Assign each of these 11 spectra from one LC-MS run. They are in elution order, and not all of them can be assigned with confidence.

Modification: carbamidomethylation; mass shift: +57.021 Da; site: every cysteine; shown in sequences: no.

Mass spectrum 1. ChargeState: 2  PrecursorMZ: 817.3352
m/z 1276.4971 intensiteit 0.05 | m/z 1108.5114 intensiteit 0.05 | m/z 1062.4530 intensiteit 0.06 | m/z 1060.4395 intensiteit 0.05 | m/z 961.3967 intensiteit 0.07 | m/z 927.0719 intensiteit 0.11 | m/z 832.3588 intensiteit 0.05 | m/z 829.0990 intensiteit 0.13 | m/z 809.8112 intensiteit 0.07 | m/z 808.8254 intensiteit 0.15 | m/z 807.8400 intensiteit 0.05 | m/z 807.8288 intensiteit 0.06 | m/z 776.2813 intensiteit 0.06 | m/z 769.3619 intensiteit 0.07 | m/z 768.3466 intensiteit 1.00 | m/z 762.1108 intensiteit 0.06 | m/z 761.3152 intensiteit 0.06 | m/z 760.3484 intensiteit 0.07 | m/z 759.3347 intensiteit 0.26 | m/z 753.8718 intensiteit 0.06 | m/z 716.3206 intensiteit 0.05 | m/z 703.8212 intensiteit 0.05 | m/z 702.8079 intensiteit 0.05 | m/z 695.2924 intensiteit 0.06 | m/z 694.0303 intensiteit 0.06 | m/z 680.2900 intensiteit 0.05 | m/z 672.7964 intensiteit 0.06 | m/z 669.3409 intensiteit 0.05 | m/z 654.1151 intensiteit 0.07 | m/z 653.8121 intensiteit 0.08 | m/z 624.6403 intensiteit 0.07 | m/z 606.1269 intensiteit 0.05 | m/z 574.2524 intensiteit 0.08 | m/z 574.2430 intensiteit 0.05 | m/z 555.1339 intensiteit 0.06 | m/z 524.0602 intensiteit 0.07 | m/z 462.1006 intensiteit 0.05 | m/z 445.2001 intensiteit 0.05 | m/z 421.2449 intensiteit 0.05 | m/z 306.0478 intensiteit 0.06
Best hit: NDKSEEEQSSSS[Phospho]VK
Chance of being right: 30%
Close rivals: NDKSEEEQSSS[Phospho]SVK (20%); NDKSEEEQSS[Phospho]SSVK (20%); NDKSEEEQS[Phospho]SSSVK (15%)
The site of the modification is ambiguous.
Fragment ions, taking the likeliest candidate: 445.2001 b4, 574.2430 b5, 653.8121 y12-H3PO4 2+, 695.2924 b13-H3PO4 2+, 702.8079 y12 2+, 768.3466 p-H3PO4 2+, 808.8254 p-NH3 2+, 1060.4395 y9, 1276.4971 y11

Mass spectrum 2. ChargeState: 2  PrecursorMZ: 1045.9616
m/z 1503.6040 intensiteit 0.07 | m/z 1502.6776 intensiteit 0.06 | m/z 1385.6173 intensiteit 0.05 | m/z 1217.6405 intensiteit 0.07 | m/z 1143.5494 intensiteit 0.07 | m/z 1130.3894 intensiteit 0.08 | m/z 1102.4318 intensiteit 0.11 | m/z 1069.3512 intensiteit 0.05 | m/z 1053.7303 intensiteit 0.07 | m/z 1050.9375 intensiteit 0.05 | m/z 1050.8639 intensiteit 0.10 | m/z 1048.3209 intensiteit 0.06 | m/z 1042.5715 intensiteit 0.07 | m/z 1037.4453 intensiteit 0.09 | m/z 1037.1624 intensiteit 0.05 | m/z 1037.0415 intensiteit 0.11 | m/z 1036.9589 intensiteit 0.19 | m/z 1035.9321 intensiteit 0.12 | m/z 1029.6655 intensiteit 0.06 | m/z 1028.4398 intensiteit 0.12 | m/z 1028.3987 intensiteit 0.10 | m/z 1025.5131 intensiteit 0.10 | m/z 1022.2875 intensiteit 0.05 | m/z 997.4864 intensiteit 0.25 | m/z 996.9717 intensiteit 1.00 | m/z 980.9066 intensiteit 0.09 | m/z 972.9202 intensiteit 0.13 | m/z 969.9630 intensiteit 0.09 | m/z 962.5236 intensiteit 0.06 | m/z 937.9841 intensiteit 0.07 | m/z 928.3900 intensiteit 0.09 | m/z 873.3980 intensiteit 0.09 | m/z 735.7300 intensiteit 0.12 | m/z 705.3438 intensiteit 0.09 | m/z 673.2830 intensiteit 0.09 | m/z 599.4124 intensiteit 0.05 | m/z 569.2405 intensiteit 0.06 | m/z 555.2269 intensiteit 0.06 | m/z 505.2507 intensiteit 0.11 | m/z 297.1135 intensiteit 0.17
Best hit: SEEEQSSSS[Phospho]VKKDETNVK
Chance of being right: 15%
Close rivals: SEEEQSS[Phospho]SSVKKDETNVK (15%); SEEEQSSS[Phospho]SVKKDETNVK (10%); SEEEQS[Phospho]SSSVKKDETNVK (10%)
The site of the modification is ambiguous.
Fragment ions, taking the likeliest candidate: 705.3438 y6, 873.3980 y15 2+, 972.9202 b17 2+, 996.9717 p-H3PO4 2+, 1036.9589 p-H2O 2+, 1037.4453 p-NH3 2+, 1042.5715 y9-H2O, 1130.3894 b10

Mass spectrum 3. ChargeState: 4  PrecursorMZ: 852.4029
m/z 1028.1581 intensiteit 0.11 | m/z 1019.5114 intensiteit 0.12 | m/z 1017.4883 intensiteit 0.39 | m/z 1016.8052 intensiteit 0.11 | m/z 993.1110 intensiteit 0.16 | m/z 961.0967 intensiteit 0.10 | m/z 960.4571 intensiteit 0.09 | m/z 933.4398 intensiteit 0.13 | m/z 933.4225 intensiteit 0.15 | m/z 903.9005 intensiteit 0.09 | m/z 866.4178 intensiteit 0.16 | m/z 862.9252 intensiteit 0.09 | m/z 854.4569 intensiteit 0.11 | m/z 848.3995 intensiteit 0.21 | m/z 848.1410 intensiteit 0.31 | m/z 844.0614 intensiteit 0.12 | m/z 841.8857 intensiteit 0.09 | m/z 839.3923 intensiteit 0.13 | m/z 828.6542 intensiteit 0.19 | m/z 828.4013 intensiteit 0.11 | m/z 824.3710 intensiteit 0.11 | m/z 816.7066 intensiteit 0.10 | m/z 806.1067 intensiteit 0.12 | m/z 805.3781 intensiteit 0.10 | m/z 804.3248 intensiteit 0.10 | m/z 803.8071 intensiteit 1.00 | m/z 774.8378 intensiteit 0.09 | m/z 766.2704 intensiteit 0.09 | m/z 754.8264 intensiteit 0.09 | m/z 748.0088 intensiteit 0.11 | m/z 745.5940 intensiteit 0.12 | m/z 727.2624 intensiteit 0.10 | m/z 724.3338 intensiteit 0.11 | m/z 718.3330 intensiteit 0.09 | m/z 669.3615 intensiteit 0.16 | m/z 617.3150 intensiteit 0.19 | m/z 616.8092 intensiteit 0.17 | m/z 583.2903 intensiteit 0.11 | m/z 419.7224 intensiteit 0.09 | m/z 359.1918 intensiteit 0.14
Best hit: KTEAPAAPAAQETKSDGAPAS[Phospho]DSKPGSSEAAPSSK
Chance of being right: 45%
Close rivals: KTEAPAAPAAQETKSDGAPASDS[Phospho]KPGSSEAAPSSK (10%)
The site of the modification is ambiguous.
Fragment ions, taking the likeliest candidate: 359.1918 b3, 583.2903 b12 2+, 616.8092 y13 2+, 617.3150 y13 2+ isotope, 669.3615 b7, 748.0088 y23 3+, 828.4013 y18-H3PO4 2+, 848.1410 p-NH3 4+, 848.3995 p-NH3 4+ isotope, 862.9252 b18 2+, 993.1110 y31 3+, 1016.8052 y32 3+, 1017.4883 y11, 1019.5114 b11-NH3

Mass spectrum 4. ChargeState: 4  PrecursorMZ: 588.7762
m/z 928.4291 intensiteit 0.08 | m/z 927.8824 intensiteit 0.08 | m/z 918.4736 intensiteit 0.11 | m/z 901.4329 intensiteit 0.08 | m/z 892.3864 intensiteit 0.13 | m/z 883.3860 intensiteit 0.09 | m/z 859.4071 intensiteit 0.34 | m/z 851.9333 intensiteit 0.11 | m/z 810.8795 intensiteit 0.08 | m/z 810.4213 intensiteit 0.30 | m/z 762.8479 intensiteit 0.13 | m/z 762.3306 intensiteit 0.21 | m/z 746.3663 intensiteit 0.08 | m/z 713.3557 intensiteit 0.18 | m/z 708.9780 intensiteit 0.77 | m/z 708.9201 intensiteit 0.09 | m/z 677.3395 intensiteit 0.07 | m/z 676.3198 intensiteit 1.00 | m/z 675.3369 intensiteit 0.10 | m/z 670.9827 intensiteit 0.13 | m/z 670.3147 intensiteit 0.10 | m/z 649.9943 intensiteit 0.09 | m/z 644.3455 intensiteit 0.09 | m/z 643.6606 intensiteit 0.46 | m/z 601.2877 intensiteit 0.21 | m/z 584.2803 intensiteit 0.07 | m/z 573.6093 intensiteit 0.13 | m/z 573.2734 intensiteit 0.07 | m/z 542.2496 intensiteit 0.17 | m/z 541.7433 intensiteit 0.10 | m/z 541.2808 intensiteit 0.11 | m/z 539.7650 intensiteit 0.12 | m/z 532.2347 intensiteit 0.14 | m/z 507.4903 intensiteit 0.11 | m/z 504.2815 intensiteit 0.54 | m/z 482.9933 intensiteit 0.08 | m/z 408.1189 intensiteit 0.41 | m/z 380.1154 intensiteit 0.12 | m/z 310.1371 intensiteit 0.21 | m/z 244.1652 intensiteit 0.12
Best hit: VKPET[Phospho]PPRQSHSGSIS[Phospho]PYPK
Chance of being right: 70%
Close rivals: VKPET[Phospho]PPRQSHSGS[Phospho]ISPYPK (10%); VKPET[Phospho]PPRQSHS[Phospho]GSISPYPK (5%)
The site of the modification is ambiguous.
Fragment ions, taking the likeliest candidate: 244.1652 y2, 408.1189 internal PET[Phospho], 504.2815 y4, 573.2734 y15 3+, 573.6093 y15 3+ isotope, 708.9780 y18 3+, 810.4213 y15-H3PO4 2+, 810.8795 y14 2+, 859.4071 y15 2+

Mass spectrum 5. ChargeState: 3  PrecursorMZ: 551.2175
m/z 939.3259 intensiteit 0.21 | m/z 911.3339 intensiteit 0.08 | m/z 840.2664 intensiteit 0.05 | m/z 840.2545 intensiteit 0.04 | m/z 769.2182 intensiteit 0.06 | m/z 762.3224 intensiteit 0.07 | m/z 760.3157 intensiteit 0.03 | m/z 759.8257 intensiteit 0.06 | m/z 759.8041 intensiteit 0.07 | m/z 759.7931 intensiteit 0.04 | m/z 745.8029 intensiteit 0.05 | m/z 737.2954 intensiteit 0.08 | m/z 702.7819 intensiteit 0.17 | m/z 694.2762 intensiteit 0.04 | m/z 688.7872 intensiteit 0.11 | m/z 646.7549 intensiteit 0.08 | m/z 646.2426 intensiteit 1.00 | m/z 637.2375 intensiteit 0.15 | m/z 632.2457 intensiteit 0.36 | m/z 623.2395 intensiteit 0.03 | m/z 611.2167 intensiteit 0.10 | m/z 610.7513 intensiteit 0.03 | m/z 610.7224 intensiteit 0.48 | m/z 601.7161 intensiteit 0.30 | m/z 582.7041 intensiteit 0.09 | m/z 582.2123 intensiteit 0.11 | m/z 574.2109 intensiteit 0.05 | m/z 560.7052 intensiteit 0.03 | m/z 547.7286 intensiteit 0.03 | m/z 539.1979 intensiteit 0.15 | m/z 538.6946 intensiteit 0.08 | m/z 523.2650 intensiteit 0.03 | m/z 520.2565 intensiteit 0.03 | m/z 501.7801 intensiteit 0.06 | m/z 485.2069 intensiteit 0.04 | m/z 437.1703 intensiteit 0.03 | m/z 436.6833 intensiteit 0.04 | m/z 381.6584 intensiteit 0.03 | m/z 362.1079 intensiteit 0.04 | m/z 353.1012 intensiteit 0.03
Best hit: HGSY[Phospho]EDAVHSGALND
Chance of being right: 99%
Close rivals: n/a
Calculated monoisotopic mass: 1650.6311 Da
Fragment ions: 538.6946 b9 2+, 582.2123 b10 2+, 601.7161 b11-H2O 2+, 610.7224 b11 2+, 637.2375 b12-H2O 2+, 646.2426 b12 2+, 702.7819 b13 2+, 759.8041 b14 2+, 769.2182 b6, 840.2545 b7, 911.3339 a8, 939.3259 b8

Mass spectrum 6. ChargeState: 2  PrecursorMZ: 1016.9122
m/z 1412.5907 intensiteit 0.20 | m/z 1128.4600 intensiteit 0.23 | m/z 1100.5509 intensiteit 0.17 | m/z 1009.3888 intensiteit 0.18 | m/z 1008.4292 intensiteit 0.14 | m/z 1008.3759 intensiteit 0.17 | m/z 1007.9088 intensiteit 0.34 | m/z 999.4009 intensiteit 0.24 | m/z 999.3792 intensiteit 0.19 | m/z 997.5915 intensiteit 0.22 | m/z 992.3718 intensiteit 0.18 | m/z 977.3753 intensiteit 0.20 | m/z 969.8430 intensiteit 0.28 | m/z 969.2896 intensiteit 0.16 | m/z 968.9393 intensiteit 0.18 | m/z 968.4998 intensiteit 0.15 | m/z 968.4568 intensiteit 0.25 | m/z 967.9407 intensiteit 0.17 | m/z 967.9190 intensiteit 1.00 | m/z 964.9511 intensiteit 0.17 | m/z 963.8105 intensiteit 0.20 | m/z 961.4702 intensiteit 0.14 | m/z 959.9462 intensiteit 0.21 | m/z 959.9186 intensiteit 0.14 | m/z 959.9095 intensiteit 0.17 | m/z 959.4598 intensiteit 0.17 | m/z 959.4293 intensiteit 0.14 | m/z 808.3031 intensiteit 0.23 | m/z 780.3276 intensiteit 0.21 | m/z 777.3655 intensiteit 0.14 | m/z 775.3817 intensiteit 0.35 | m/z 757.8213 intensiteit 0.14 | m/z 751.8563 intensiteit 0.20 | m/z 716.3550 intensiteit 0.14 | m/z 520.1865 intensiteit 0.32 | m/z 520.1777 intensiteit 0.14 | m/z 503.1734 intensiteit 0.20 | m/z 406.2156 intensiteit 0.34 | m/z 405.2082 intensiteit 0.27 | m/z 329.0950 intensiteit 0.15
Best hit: NCSASTSQAS[Phospho]PSPCITER
Chance of being right: 85%
Close rivals: n/a
Calculated monoisotopic mass: 2031.8027 Da
Fragment ions: 405.2082 y3, 520.1777 b5, 751.8563 y14-H3PO4 2+, 775.3817 y6, 959.4598 y8, 967.9190 p-H3PO4 2+, 1007.9088 p-H2O 2+, 1008.3759 p-NH3 2+, 1412.5907 y12

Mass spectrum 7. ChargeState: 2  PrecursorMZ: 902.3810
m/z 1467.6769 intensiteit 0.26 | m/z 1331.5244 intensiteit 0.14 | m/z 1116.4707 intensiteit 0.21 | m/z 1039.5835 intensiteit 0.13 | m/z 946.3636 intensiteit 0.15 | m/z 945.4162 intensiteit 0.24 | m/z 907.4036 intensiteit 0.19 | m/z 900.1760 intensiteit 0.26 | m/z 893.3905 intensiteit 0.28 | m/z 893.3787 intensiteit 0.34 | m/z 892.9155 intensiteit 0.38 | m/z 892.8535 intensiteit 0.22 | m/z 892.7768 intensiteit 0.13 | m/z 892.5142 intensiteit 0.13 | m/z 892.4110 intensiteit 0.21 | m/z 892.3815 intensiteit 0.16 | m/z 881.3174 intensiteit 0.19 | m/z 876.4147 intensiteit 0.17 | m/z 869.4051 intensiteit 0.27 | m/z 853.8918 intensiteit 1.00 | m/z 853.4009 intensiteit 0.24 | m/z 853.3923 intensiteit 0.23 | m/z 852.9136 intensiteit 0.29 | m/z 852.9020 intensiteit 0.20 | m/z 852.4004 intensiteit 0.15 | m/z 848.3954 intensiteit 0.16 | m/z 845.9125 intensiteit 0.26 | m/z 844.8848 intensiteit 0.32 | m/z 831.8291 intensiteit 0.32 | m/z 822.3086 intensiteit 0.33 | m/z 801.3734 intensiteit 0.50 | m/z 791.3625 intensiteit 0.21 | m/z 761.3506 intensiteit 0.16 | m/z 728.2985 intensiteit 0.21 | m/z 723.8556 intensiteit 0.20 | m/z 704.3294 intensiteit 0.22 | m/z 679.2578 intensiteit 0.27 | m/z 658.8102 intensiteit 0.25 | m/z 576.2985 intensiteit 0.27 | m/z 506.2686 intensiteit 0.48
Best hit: THSTSSSLGSGES[Phospho]PFSR
Chance of being right: 90%
Close rivals: n/a
Calculated monoisotopic mass: 1802.7472 Da | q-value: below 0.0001
Fragment ions: 506.2686 y4, 704.3294 y6-H3PO4, 761.3506 y7-H3PO4, 801.3734 b8, 848.3954 y8-H3PO4, 853.3923 p-H3PO4 2+, 893.3787 p-H2O 2+, 945.4162 b10, 946.3636 y8, 1116.4707 y10, 1467.6769 y15-H3PO4

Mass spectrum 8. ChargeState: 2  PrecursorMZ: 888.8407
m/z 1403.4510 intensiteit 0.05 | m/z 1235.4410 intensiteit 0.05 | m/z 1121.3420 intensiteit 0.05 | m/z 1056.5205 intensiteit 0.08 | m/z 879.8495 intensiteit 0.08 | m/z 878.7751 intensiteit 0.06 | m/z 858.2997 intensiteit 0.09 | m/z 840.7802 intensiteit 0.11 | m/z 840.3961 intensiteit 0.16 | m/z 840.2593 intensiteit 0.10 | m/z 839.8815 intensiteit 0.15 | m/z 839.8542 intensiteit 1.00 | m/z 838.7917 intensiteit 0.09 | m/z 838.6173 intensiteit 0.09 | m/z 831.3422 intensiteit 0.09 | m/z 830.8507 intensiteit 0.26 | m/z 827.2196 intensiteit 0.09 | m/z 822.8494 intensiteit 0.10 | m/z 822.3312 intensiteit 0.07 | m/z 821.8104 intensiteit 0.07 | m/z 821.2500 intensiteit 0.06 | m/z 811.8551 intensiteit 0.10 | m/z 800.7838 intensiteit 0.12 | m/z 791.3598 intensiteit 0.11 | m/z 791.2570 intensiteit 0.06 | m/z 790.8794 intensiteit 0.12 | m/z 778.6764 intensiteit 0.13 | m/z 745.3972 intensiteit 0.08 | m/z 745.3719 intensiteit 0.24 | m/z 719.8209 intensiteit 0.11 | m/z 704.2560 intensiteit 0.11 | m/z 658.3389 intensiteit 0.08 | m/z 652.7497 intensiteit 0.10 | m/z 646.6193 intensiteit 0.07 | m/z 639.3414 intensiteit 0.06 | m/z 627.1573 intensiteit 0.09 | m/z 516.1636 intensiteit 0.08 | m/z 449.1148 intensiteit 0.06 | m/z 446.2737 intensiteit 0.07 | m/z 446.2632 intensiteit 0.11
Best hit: S[Phospho]SGHSSS[Phospho]ELSPDAVEK
Chance of being right: 30%
Close rivals: SS[Phospho]GHSSS[Phospho]ELSPDAVEK (15%); S[Phospho]SGHSS[Phospho]SELSPDAVEK (10%); S[Phospho]SGHS[Phospho]SSELSPDAVEK (10%)
The site of the modification is ambiguous.
Fragment ions, taking the likeliest candidate: 446.2632 y4, 449.1148 b4, 652.7497 b13-H3PO4 2+, 658.3389 y6, 745.3719 y7, 821.2500 b8-H3PO4, 839.8542 p-H3PO4 2+, 879.8495 p-H2O 2+, 1056.5205 y10-H3PO4

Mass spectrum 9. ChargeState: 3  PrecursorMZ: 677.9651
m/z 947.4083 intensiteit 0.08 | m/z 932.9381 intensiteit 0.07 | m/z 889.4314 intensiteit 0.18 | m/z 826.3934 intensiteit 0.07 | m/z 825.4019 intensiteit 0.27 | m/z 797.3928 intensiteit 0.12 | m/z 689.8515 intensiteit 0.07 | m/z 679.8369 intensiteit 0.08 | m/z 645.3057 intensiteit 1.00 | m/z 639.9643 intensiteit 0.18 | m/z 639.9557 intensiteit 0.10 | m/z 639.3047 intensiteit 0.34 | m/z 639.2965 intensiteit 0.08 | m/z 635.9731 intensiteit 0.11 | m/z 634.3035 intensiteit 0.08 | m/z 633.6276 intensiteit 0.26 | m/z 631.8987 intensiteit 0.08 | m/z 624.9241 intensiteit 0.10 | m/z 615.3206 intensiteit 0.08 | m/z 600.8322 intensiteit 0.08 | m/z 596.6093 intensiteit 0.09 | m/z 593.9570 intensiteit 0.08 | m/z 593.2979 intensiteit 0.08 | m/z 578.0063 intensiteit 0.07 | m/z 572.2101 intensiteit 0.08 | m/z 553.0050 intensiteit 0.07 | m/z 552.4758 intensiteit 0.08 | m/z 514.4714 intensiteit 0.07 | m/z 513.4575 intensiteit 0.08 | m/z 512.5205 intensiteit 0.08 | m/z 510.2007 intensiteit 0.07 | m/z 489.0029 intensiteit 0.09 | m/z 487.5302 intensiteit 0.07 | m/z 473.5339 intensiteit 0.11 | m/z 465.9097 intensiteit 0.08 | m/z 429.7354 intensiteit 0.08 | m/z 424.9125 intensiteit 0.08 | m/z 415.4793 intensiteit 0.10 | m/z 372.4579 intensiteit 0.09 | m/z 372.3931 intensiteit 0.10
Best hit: S[Phospho]SQGSEFLEEPDKLEEK
Chance of being right: 70%
Close rivals: SS[Phospho]QGSEFLEEPDKLEEK (20%)
The site of the modification is ambiguous.
Fragment ions, taking the likeliest candidate: 429.7354 y7 2+, 615.3206 y10 2+, 645.3057 p-H3PO4 3+, 679.8369 y11-H2O 2+, 825.4019 y14 2+, 889.4314 y15 2+, 932.9381 y16 2+, 947.4083 b9-H3PO4

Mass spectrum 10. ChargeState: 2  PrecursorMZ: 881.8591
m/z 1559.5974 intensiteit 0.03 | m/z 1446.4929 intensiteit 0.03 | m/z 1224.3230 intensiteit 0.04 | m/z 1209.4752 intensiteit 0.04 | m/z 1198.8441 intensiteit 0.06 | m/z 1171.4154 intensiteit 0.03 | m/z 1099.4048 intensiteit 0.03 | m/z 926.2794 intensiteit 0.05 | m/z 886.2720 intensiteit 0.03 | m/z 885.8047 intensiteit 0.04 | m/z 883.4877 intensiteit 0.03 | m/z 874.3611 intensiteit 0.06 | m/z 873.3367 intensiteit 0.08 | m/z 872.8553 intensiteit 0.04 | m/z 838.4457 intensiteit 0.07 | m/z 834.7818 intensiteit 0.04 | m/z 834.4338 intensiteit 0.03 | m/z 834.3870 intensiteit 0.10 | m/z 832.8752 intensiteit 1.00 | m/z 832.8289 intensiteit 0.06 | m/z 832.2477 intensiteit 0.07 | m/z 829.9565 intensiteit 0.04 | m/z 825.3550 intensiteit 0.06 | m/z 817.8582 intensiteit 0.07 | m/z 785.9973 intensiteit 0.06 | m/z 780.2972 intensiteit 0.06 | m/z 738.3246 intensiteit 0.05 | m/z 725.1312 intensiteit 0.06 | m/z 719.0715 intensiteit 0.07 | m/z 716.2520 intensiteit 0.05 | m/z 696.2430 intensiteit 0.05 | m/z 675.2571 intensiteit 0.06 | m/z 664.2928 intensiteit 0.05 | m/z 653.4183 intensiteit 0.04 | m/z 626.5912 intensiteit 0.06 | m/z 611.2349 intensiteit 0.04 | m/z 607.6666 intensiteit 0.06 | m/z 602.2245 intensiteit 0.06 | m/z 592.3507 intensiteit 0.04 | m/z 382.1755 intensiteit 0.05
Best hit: [Gln->pyro-Glu]-QS[Phospho]SSSRDDNMFQIGK
Chance of being right: 25%
Close rivals: [Gln->pyro-Glu]-QSS[Phospho]SSRDDNMFQIGK (25%); [Gln->pyro-Glu]-QSSS[Phospho]SRDDNMFQIGK (20%); [Gln->pyro-Glu]-QSSSS[Phospho]RDDNMFQIGK (20%)
The site of the modification is ambiguous.
Fragment ions, taking the likeliest candidate: 592.3507 y5, 696.2430 b6, 780.2972 b13 2+, 832.8752 p-H3PO4 2+, 872.8553 p-H2O 2+, 873.3367 p-NH3 2+, 926.2794 b8, 1446.4929 b12, 1559.5974 b13

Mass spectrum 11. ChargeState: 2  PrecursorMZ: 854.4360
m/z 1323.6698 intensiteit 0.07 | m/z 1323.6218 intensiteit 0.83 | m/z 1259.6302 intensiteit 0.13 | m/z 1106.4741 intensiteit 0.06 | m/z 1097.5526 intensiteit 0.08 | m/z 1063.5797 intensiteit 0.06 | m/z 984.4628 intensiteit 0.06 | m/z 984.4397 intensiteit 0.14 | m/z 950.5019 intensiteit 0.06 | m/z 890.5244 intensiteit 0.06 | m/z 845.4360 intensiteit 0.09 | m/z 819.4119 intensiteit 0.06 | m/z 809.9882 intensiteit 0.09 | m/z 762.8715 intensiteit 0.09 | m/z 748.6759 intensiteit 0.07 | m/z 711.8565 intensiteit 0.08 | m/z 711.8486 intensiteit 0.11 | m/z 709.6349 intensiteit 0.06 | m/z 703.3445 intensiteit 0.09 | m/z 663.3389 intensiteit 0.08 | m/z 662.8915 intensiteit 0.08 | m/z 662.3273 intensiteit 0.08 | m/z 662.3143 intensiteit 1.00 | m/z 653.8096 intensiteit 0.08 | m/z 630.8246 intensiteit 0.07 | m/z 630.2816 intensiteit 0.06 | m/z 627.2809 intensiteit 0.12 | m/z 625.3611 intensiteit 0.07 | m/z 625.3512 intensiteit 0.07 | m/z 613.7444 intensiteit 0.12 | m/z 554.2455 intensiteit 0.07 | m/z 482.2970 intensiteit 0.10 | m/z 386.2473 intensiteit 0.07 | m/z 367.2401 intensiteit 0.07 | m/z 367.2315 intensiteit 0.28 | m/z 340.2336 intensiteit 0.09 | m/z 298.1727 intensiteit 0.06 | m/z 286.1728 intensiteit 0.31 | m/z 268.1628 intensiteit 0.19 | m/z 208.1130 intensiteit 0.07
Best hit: ALTVPELTQQMFDSK
Chance of being right: 50%
Close rivals: ALTVPELTQQM[Oxidation]FDAK (40%)
More than one peptide fits the precursor and some of the fragments.
Fragment ions, taking the likeliest candidate: 268.1628 b3-H2O, 286.1728 b3, 298.1727 internal TVP, 367.2315 b4-H2O, 482.2970 b5, 627.2809 y5, 653.8096 y11-NH3 2+, 662.3143 y11 2+, 711.8486 y12 2+, 845.4360 p-H2O 2+, 984.4397 y8, 1063.5797 b10-H2O, 1323.6218 y11

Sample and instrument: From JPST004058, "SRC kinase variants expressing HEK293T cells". The analysed material came from Homo sapiens. HEK293T cells expressing GFP-fused SRC kinase domain variants were compared with GFP-only control cells. Phosphopeptides were enriched and analysed by phosphoproteomics to study the effects of the variants. Sample conditions: strain: HEK293T; material: cell lysate; extract: TiO2 phosphopeptide enrichment. Digested with trypsin.